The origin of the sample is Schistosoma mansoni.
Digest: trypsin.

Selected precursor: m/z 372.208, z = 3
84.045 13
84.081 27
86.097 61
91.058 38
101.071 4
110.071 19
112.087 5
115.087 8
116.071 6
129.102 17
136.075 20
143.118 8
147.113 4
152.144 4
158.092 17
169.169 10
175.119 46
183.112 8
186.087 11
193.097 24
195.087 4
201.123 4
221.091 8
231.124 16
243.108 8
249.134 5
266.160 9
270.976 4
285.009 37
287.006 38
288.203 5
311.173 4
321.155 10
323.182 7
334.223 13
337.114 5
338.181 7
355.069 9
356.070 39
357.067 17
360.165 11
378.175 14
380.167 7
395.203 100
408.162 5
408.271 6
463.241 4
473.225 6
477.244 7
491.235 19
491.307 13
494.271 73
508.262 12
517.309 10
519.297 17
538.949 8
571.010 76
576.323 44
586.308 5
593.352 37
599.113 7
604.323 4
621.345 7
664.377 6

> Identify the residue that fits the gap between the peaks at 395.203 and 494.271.
The match is valine (V): gap 99.068, residue mass 99.068.

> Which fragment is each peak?
175.119 → y1 +R
338.181 → y2 +Y
395.203 → y3 +G
494.271 → y4 +V
664.377 → y6 +GL
266.160 → b2 +KH
323.182 → b3 +G
508.262 → b5 +QG
621.345 → b6 +L
311.173 → b6^2
158.092 → y1-NH3
321.155 → y2-NH3
378.175 → y3-NH3
477.244 → y4-NH3
249.134 → b2-NH3
491.235 → b5-NH3
604.323 → b6-NH3
593.352 → a6
186.087 → GQ internal
193.097 → GY-CO internal
195.087 → HG internal
221.091 → GY internal
243.108 → GQG internal
380.167 → HGQG internal
84.045 → Imm-Q-NH3
84.081 → Imm-K-NH3
86.097 → Imm-L/I
101.071 → Imm-Q
110.071 → Imm-H
112.087 → Imm-R-NH3
136.075 → Imm-Y

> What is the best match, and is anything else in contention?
{"KHGQGLVGYR": "confident"}

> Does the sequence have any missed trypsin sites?
The count is 1, after K1.

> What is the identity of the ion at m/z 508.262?
Ion b5 is the peak at m/z 508.262: the first 5 residues (KHGQG), charge 1+.